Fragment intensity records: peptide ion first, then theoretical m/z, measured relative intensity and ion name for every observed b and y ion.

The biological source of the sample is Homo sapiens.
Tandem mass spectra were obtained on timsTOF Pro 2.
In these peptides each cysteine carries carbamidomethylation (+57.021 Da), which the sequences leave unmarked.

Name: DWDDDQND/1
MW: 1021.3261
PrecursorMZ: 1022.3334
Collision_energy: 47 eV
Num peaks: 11
302.114 408 b2
376.146 466 y3
417.140 566 b3
491.173 258 y4
532.167 500 b4
606.200 416 y5
647.194 999 b5
721.227 316 y6
775.253 583 b6
889.296 158 b7
907.306 75 y7

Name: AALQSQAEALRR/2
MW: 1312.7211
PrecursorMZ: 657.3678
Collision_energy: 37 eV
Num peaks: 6
384.224 842 b4
515.341 585 y4
644.384 999 y5
870.432 257 b9
930.512 999 y8
1139.617 699 b11

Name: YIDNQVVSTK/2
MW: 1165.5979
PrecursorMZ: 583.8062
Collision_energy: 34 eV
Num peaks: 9
335.193 372 y3
392.182 599 b3
434.261 352 y4
506.225 106 b4
533.329 203 y5
661.388 338 y6
775.431 304 y7
890.458 999 y8
1003.542 101 y9

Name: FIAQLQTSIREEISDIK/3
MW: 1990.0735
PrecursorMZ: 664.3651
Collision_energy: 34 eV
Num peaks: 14
260.197 340 y2
261.160 301 b2
462.256 256 y4
645.849 551 y11 2+
704.383 205 y6
709.878 544 y12 2+
766.420 826 y13 2+
830.449 448 y14 2+
865.968 999 y15 2+
866.449 775 b15 2+
922.510 416 y16 2+
922.991 435 b16 2+
989.526 269 y8
1290.690 333 y11

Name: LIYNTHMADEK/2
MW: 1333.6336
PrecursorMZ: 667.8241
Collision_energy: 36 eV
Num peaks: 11
276.155 811 y2
462.219 145 y4
504.282 391 b4
593.260 999 y5
730.319 869 y6
742.388 536 b6
831.367 376 y7
944.466 376 b8
945.409 304 y8
1059.493 680 b9
1108.473 637 y9

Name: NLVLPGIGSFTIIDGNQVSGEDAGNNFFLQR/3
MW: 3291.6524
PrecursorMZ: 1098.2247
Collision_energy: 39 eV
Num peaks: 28
327.203 595 b3
416.262 500 y3
440.287 397 b4
563.330 513 y4
591.289 650 y10 2+
707.445 260 b7
710.398 280 y5
764.466 404 b8
777.371 999 y14 2+
824.441 287 y6
841.400 274 y15 2+
851.499 240 b9
926.932 349 y17 2+
938.484 198 y7
984.446 342 y18 2+
995.506 233 y8
1040.988 581 y19 2+
1066.543 246 y9
1097.530 356 y20 2+
1099.615 397 b11
1181.570 205 y10
1212.699 144 b12
1310.612 130 y11
1325.783 68 b13
1367.634 68 y12
1427.194 404 y27 2+
1454.666 356 y13
1483.736 459 y28 2+

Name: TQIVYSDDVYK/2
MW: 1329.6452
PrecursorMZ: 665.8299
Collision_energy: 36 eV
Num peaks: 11
230.114 331 b2
310.176 375 y2
343.198 601 b3
409.245 66 y3
524.271 469 y4
639.298 364 y5
726.330 607 y6
889.394 999 y7
988.462 480 y8
1101.546 66 y9
1229.605 116 y10

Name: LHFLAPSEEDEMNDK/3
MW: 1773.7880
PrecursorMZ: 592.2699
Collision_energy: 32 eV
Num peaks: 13
251.150 490 b2
376.183 999 y3
398.219 537 b3
507.223 637 y4
511.303 476 b4
570.272 74 b10 2+
582.340 758 b5
636.266 288 y5
751.293 382 y6
757.335 335 b13 2+
766.425 154 b7
880.335 228 y7
1009.378 127 y8

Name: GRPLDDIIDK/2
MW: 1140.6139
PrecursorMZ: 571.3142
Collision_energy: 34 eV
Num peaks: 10
375.224 181 y3
424.267 234 b4
488.308 112 y4
539.294 185 b5
654.321 999 b6
718.362 234 y6
767.405 155 b7
831.446 119 y7
880.489 86 b8
995.516 188 b9

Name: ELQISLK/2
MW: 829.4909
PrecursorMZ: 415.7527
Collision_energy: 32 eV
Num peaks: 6
243.134 999 b2
260.197 373 y2
347.229 769 y3
371.193 706 b3
484.277 373 b4
701.456 309 y6

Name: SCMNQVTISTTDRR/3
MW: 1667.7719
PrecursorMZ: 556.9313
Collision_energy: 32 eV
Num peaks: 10
324.675 999 y5 2+
331.220 536 y2
424.733 521 y7 2+
475.257 588 y8 2+
524.791 404 y9 2+
588.820 881 y10 2+
645.842 713 y11 2+
711.362 830 y12 2+
735.374 73 y6
949.506 198 y8

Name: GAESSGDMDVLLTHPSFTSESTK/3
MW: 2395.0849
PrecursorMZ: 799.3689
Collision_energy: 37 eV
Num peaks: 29
258.108 363 b3
335.193 249 y3
345.140 325 b4
432.173 258 b5
560.767 540 y10 2+
604.221 473 b7
611.291 502 y11 2+
652.315 229 y6
667.833 220 y12 2+
724.375 999 y13 2+
735.261 249 b8
773.909 430 y14 2+
799.383 335 y7
831.423 392 y15 2+
850.288 115 b9
886.415 291 y8
896.943 382 y16 2+
954.456 215 y17 2+
982.967 440 y18 2+
983.468 612 y9
1026.483 272 y19 2+
1031.457 182 b20 2+
1069.999 445 y20 2+
1120.527 172 y10
1125.497 430 b22 2+
1134.521 177 y21 2+
1221.575 325 y11
1334.659 48 y12
1413.631 148 b14

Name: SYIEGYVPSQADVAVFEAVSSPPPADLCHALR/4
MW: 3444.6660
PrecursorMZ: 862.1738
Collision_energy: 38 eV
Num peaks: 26
364.187 209 b3
493.229 307 b4
496.299 359 y4
526.769 633 y9 2+
550.251 418 b5
575.295 509 y10 2+
623.822 626 y11 2+
667.338 999 y12 2+
710.854 653 y13 2+
713.314 783 b6
769.414 366 y6
795.906 398 y15 2+
812.383 450 b7
860.428 313 y16 2+
933.962 529 y17 2+
955.478 346 y8
983.496 640 y18 2+
1052.531 444 y9
1124.526 144 b10
1149.583 568 y10
1225.610 366 y23 2+
1246.636 268 y11
1310.590 255 b12
1317.653 405 y25 2+
1409.658 137 b13
1579.764 157 b15